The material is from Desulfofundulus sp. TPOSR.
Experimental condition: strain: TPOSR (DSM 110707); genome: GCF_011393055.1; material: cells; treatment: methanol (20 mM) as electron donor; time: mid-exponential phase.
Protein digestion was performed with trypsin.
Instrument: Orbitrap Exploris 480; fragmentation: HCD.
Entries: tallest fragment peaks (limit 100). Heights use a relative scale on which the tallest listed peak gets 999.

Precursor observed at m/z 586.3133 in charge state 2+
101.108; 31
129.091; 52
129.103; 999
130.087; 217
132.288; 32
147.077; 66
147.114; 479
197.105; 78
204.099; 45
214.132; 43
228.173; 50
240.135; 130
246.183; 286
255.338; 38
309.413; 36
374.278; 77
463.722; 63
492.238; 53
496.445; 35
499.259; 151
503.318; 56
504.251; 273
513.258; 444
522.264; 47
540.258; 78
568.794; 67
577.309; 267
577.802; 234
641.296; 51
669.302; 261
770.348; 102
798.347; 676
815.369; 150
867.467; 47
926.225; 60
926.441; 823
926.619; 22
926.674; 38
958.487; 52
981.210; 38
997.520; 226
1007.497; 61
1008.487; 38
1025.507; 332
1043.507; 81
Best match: GRYYEEKVK
Posterior probability: 0.99
Other possibilities: none found
Mods: none
Chemical formula: C53H82N14O16
Monoisotopic mass: 1170.6033 Da
Precursor error: +7.4 ppm
Matched intensity: 83%
Bond coverage: 6 of 8
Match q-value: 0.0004
Residues the ladder does not order: G1-R2
Assignments: 101.11 = K immonium | 129.10 = y1-H2O | 130.09 = y1-NH3 | 147.11 = y1 | 197.11 = b2-NH3 | 214.13 = b2 | 228.17 = y2-H2O | 246.18 = y2 | 374.28 = y3 | 463.72 = b7++ | 503.32 = y4 | 504.25 = b8-H2O++ | 513.26 = b8++ | 540.26 = b4 | 577.31 = precursor-H2O++ | 577.80 = precursor-NH3++ | 669.30 = b5 | 770.35 = a6 | 798.35 = b6 | 926.44 = b7 | 958.49 = y7 | 997.52 = a8 | 1007.50 = b8-H2O | 1008.49 = b8-NH3 | 1025.51 = b8